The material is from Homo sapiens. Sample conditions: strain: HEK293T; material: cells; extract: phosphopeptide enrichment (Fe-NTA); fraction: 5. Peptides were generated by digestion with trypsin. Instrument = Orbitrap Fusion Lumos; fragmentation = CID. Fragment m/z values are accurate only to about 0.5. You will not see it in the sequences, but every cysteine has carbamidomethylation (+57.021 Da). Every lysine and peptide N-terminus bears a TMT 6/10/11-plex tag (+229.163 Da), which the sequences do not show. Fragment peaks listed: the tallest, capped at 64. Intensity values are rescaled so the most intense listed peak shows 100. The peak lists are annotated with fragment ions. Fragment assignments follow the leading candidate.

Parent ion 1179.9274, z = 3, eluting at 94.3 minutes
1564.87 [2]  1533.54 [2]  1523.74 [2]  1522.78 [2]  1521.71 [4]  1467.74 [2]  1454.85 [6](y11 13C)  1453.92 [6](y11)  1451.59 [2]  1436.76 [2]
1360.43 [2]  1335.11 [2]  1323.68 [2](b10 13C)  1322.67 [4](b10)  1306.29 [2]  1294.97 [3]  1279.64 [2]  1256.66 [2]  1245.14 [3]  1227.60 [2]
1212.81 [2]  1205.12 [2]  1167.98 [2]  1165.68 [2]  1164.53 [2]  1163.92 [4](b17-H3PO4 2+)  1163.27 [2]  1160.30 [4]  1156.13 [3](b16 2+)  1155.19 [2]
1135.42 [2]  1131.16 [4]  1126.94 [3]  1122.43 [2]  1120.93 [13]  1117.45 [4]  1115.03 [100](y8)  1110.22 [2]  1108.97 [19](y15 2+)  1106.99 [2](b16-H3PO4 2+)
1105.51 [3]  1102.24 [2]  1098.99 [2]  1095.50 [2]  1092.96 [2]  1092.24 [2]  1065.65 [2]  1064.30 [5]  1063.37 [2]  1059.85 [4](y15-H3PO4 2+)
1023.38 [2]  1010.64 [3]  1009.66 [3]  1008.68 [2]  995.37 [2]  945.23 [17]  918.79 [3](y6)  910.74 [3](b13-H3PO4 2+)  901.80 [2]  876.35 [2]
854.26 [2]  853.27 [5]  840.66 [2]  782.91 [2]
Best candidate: EEHLDVASPDKAS(ph)S(ph)PELPVSVENIK (confidence 90%) or EEHLDVAS(ph)PDKASS(ph)PELPVSVENIK (confidence 5%)
Localization is not certain.
Theoretical neutral mass: 3536.7661 Da
Intensity explained: 52%
Cleavages seen: 5 of 24
Protein: Lethal(3)malignant brain tumor-like protein 2 (L3MBTL2, Q969R5)
Location: 676-700
Residues the ladder does not order: E1-D10, K11-S14, P15-E16, P18-V19, S20-K25